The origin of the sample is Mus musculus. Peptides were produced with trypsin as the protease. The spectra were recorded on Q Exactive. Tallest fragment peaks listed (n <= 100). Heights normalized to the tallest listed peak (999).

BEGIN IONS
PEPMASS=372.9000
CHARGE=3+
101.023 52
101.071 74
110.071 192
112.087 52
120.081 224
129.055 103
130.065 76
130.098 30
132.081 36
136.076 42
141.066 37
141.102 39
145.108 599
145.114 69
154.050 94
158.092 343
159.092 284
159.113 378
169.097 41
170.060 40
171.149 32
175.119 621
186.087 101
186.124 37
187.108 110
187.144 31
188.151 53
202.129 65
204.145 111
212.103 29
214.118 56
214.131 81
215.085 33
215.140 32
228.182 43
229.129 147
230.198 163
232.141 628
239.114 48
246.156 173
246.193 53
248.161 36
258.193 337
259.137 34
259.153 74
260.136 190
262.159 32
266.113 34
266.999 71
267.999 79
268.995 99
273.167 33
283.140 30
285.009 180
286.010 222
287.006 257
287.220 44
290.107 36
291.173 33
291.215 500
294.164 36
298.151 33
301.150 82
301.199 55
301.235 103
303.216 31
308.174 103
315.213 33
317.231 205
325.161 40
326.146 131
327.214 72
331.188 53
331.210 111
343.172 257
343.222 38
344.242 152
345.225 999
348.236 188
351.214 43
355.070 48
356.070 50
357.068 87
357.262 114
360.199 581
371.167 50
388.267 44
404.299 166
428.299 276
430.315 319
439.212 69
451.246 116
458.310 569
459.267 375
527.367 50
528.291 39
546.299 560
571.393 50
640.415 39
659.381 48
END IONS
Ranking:
1. (+144.10)-SLLLSVNAR: secure
Formula: C46[13C]3H89N14[15N]O14 | Precursor error: -0.2 ppm | Bonds covered: 8 of 8 | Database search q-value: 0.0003 | Order taken from the database: none
Annotated peaks:
y1	175.12
y2	246.16
y3	360.20
y4	459.27
y5	546.30
y6	659.38
b1	232.14
b2	345.23
b3	458.31
b4	571.39
y1-NH3	158.09
y2-NH3	229.13
y3-NH3	343.17
y5-H2O	528.29
b2-H2O	327.21
b5-H2O	640.42
a1	204.15
a2	317.23
a3	430.32
int. SV-CO	159.11
int. SV-H2O	169.10
int. NA	186.09
int. VN-CO	186.12
int. SV	187.11
int. VN	214.12
int. SVN-H2O	283.14
int. SVN	301.15
R-NH3 immonium	112.09
tag ion	145.11